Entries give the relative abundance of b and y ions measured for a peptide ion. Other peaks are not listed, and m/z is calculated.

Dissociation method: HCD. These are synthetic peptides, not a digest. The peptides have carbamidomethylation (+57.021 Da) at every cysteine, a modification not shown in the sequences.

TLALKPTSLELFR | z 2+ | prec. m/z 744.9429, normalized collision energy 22
175.119	30	y1
215.139	80	b2
286.176	420	b3
399.260	380	b4
435.271	30	y3
481.769	10	y8^2+
527.355	130	b5
545.816	130	y9^2+
564.314	10	y4
602.358	90	y10^2+
637.877	250	y11^2+
694.419	10	y12^2+
764.430	10	y6
865.478	20	y7
962.531	999	y8
1054.614	20	b10
1090.625	140	y9
1203.710	30	y10
1274.747	40	y11
1314.767	10	b12

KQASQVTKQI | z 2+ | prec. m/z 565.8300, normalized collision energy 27
132.102	10	y1
257.161	60	b2
260.160	380	y2
328.198	70	b3
372.206	10	b7^2+
388.255	130	y3
415.230	20	b4
436.253	50	b8^2+
489.303	160	y4
500.283	999	b9^2+
501.783	50	y9^2+
588.372	60	y5
642.357	250	b6
716.430	20	y6
743.405	320	b7
803.462	90	y7
871.500	779	b8
874.499	200	y8
999.558	20	b9
1002.558	190	y9

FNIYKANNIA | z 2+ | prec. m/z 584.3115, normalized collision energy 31
203.139	80	y2
262.119	999	b2
375.203	170	b3
426.224	40	b7^2+
483.246	130	b8^2+
502.262	20	y5
538.266	60	b4
539.788	30	b9^2+
630.357	80	y6
737.398	50	b6
793.420	300	y7
851.441	110	b7
906.504	210	y8
965.484	769	b8
1020.547	50	y9

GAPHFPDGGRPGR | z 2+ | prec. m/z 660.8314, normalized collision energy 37
175.119	539	y1
226.119	250	b3
329.193	350	y3
363.178	639	b4
510.246	410	b5
548.276	190	y10^2+
596.802	999	y11^2+
599.337	709	y6
811.417	959	y8
958.485	280	y9
1095.544	160	y10

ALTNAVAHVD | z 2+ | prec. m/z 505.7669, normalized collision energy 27
134.045	200	y1
185.128	679	b2
233.113	90	y2
286.176	170	b3
370.172	180	y3
413.706	270	y8^2+
441.209	370	y4
471.256	70	b5
540.278	410	y5
611.315	410	y6
725.358	470	y7
826.405	999	y8

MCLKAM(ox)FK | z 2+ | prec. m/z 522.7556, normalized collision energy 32
147.113	210	y1
292.078	939	b2
294.181	200	y2
320.678	20	y5^2+
376.169	10	b6^2+
377.220	140	y6^2+
405.162	130	b3
441.217	140	y3
457.235	999	y7^2+
512.254	529	y4
533.257	30	b4
604.295	60	b5
640.349	579	y5
751.330	60	b6
753.433	789	y6
898.398	30	b7
913.463	360	y7

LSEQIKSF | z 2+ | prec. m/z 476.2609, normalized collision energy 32
166.086	999	y1
201.123	298	b2
253.118	221	y2
381.213	493	y3
458.225	246	b4
494.297	156	y4
622.356	117	y5
751.398	169	y6
786.436	104	b7
838.430	350	y7

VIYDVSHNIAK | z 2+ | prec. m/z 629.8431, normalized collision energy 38
147.113	549	y1
213.160	999	b2
218.150	509	y2
442.235	180	y8^2+
445.277	609	y4
491.250	140	b4
523.767	140	y9^2+
582.336	460	y5
669.368	749	y6
768.436	679	y7
883.463	709	y8
1046.526	979	y9
1159.611	140	y10

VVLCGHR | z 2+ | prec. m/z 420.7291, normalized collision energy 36
175.119	579	y1
199.144	470	b2
265.119	80	y4^2+
312.178	80	y2
369.199	360	y3
529.230	729	y4
642.314	999	y5
741.382	280	y6

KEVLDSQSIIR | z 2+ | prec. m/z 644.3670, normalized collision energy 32
175.119	235	y1
258.145	206	b2
288.203	59	y2
357.213	294	b3
401.287	29	y3
470.297	147	b4
488.319	118	y4
585.324	147	b5
703.410	735	y6
800.415	59	b7
818.437	852	y7
931.521	941	y8
1000.531	29	b9
1030.589	999	y9
1159.632	676	y10

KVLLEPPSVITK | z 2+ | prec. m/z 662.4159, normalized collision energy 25
228.171	111	b2
454.339	222	b4
583.381	444	b5
741.451	999	y7
870.493	333	y8
983.577	222	y9
1096.661	444	y10
1195.730	111	y11